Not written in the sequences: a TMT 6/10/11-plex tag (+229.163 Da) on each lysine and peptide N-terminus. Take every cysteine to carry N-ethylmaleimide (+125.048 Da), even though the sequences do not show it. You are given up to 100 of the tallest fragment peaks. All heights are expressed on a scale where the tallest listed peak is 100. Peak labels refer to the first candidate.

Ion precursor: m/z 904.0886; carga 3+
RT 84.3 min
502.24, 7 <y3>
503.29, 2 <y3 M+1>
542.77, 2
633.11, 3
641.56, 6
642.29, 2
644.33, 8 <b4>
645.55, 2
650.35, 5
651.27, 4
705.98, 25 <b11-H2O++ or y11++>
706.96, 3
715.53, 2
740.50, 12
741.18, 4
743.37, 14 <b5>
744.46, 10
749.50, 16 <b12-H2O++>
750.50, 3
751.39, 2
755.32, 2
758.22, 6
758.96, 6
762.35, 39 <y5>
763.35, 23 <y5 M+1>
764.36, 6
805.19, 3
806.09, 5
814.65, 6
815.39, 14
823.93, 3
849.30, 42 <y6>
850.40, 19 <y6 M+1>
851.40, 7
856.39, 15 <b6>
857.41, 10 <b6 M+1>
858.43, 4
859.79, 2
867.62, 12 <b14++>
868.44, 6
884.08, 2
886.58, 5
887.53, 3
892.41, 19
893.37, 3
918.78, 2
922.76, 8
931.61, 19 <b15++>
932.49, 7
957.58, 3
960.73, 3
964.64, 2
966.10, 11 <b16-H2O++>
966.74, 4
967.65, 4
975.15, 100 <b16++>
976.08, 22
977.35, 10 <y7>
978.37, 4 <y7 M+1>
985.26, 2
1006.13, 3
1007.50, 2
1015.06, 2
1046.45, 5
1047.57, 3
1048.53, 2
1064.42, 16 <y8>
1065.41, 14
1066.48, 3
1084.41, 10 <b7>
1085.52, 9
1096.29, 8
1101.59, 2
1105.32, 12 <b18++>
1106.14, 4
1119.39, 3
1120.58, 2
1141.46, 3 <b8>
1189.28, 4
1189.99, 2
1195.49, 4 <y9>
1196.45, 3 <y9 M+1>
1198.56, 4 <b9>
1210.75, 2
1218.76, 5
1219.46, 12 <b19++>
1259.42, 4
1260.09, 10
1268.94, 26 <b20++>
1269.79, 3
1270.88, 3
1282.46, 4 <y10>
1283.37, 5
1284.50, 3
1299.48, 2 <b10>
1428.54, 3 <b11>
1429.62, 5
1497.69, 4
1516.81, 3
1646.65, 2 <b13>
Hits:
  DAEVVLCGGTESMSQSPYCVR (prob. 0.99)
PTMs: only the fixed ones; Formula: C111[13C]4H181N28[15N]O40S3; Monoisotopic mass: 2709.2287 Da; Error: +5.6 ppm; Matched intensity: 59%; Backbone bonds with an ion: 16 of 20; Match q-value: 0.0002; Neutral mass: 2709.244 Da; Residues the ladder does not order: D1-V4, P17-Y18

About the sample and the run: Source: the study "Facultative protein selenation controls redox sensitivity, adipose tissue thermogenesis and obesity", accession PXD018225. The sample material stems from Mus musculus. Digestion was done with trypsin. The instrument was LTQ Orbitrap Velos, and the fragmentation method was CID. Fragment masses are of low resolution, good to about 0.5 m/z.